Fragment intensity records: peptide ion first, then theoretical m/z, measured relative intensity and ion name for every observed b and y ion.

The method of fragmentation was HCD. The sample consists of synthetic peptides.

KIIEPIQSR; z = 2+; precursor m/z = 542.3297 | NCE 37
175.119 = 58 y1
242.186 = 60 b2
262.151 = 26 y2
300.677 = 41 y5^2+
355.270 = 39 b3
390.210 = 39 y3
484.313 = 21 b4
503.294 = 25 y4
600.346 = 857 y5
729.389 = 350 y6
842.473 = 999 y7
955.557 = 314 y8

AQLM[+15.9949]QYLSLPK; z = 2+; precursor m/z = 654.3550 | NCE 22
147.113 = 32 y1
200.103 = 897 b2
244.166 = 934 y2
313.187 = 295 b3
357.250 = 204 y3
444.282 = 340 y4
460.222 = 164 b4
498.265 = 59 y8^2+
554.807 = 999 y9^2+
557.366 = 155 y5
588.281 = 66 b5
618.836 = 174 y10^2+
720.429 = 171 y6
751.344 = 92 b6
848.488 = 306 y7
864.428 = 141 b7
951.460 = 87 b8
995.523 = 475 y8
1064.544 = 205 b9
1108.607 = 796 y9
1161.597 = 3 b10

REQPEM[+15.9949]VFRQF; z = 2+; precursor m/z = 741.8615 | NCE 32
166.086 = 275 y1
286.151 = 687 b2
294.145 = 206 y2
394.174 = 140 b6^2+
414.210 = 920 b3
450.246 = 188 y3
595.293 = 956 b9^2+
597.314 = 239 y4
640.305 = 999 b5
659.322 = 506 b10^2+
787.340 = 415 b6
843.418 = 312 y6
886.409 = 468 b7
1033.477 = 175 b8
1069.514 = 241 y8

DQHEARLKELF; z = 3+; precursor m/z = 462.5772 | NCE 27
166.086 = 714 y1
244.093 = 165 b2
279.170 = 71 y2
369.170 = 19 b6^2+
381.152 = 73 b3
408.213 = 34 y3
425.712 = 13 b7^2+
438.769 = 237 y7^2+
503.290 = 185 y8^2+
510.194 = 93 b4
536.308 = 18 y4
554.281 = 342 b9^2+
571.819 = 999 y9^2+
610.823 = 435 b10^2+
635.849 = 12 y10^2+
876.530 = 16 y7
1005.573 = 16 y8

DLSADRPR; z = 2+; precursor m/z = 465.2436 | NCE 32
175.119 = 102 y1
229.118 = 177 b2
272.172 = 148 y2
307.672 = 37 y5^2+
316.150 = 47 b3
351.188 = 172 y6^2+
387.187 = 11 b4
407.730 = 999 y7^2+
428.273 = 135 y3
502.214 = 28 b5
543.300 = 45 y4
614.337 = 54 y5
658.315 = 54 b6
701.369 = 155 y6
755.368 = 18 b7

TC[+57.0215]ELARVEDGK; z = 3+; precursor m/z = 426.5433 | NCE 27
147.113 = 73 y1
204.134 = 655 y2
262.086 = 232 b2
274.140 = 6 y5^2+
319.161 = 77 y3
352.190 = 25 y6^2+
366.179 = 9 b6^2+
387.709 = 142 y7^2+
391.128 = 51 b3
444.251 = 312 y8^2+
448.204 = 24 y4
504.212 = 11 b4
508.772 = 999 y9^2+
537.748 = 43 b9^2+
547.272 = 33 y5
588.788 = 858 y10^2+
703.373 = 15 y6
774.410 = 59 y7
830.419 = 10 b7
887.495 = 49 y8

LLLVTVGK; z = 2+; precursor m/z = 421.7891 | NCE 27
147.113 = 12 y1
204.134 = 112 y2
227.175 = 355 b2
303.203 = 100 y3
308.705 = 14 y6^2+
340.259 = 41 b3
365.247 = 10 y7^2+
404.250 = 218 y4
439.328 = 3 b4
503.319 = 249 y5
616.403 = 999 y6
729.487 = 178 y7

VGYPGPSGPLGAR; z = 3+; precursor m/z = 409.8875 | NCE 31
157.097 = 148 b2
175.119 = 999 y1
246.156 = 42 y2
257.161 = 187 y5^2+
303.178 = 504 y3
329.188 = 23 y7^2+
377.714 = 64 y8^2+
406.225 = 34 y9^2+
416.262 = 352 y4
417.213 = 26 b4
454.751 = 215 y10^2+
474.235 = 69 b5
513.314 = 351 y5
570.336 = 125 y6
657.368 = 147 y7
754.421 = 126 y8
811.442 = 230 y9
908.495 = 44 y10

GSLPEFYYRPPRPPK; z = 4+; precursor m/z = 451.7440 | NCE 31
145.061 = 44 b2
147.113 = 7 y1
244.166 = 11 y2
258.145 = 6 b3
341.218 = 52 y3
346.216 = 14 y6^2+
391.889 = 6 y9^3+
424.267 = 10 y7^2+
440.912 = 11 y10^3+
505.798 = 76 y8^2+
516.277 = 518 y12^3+
587.330 = 230 y9^2+
594.372 = 14 y5
631.309 = 11 b6
660.864 = 999 y10^2+
691.425 = 115 y6
725.385 = 890 y11^2+
773.912 = 105 y12^2+

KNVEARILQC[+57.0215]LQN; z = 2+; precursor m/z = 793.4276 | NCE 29
133.061 = 103 y1
243.145 = 82 b2
261.119 = 381 y2
342.214 = 102 b3
374.203 = 77 y3
471.256 = 62 b4
526.814 = 87 b9^2+
534.234 = 128 y4
542.293 = 31 b5
606.830 = 559 b10^2+
662.293 = 99 y5
663.372 = 573 b11^2+
698.394 = 114 b6
727.401 = 999 b12^2+
775.377 = 68 y6
811.478 = 125 b7
924.562 = 374 b8
1044.562 = 46 y8
1052.621 = 406 b9
1115.599 = 146 y9
1212.652 = 108 b10
1244.642 = 115 y10
1325.736 = 270 b11
1343.710 = 97 y11
1457.753 = 45 y12

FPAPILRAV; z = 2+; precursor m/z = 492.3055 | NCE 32
118.086 = 18 y1
245.128 = 297 b2
316.166 = 111 b3
334.726 = 491 y6^2+
345.224 = 27 y3
370.245 = 35 y7^2+
418.771 = 119 y8^2+
458.309 = 106 y4
571.393 = 90 y5
668.445 = 999 y6
739.482 = 536 y7
836.535 = 135 y8

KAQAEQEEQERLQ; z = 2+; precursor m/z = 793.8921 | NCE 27
147.076 = 53 y1
200.139 = 56 b2
260.160 = 35 y2
328.198 = 95 b3
399.235 = 106 b4
416.262 = 127 y3
528.278 = 95 b5
545.304 = 90 y4
656.336 = 58 b6
664.315 = 167 b11^2+
673.363 = 135 y5
694.326 = 114 y11^2+
720.857 = 402 b12^2+
729.845 = 136 y12^2+
785.379 = 999 b7
802.405 = 141 y6
914.421 = 71 b8
931.448 = 158 y7
1042.480 = 46 b9
1059.506 = 168 y8
1188.549 = 133 y9
1259.586 = 158 y10
1387.645 = 44 y11
1458.682 = 52 y12

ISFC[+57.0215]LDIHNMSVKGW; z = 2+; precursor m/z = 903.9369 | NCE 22
390.214 = 999 y3
576.314 = 431 y5
730.345 = 168 y12^2+
736.333 = 367 b6
773.381 = 787 b13^2+
801.892 = 900 b14^2+
803.879 = 614 y13^2+
821.397 = 433 y7
847.395 = 457 y14^2+
958.456 = 225 y8
986.476 = 376 b8
1071.540 = 165 y9
1417.660 = 419 b12

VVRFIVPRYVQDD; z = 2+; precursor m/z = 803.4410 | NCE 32
134.045 = 27 y1
199.144 = 72 b2
249.072 = 30 y2
355.245 = 149 b3
377.130 = 49 y3
484.314 = 103 b8^2+
502.314 = 32 b4
615.398 = 71 b5
679.409 = 87 b11^2+
704.373 = 69 y11^2+
714.466 = 235 b6
736.922 = 999 b12^2+
892.416 = 203 y7
991.484 = 106 y8
1104.568 = 99 y9
1251.637 = 217 y10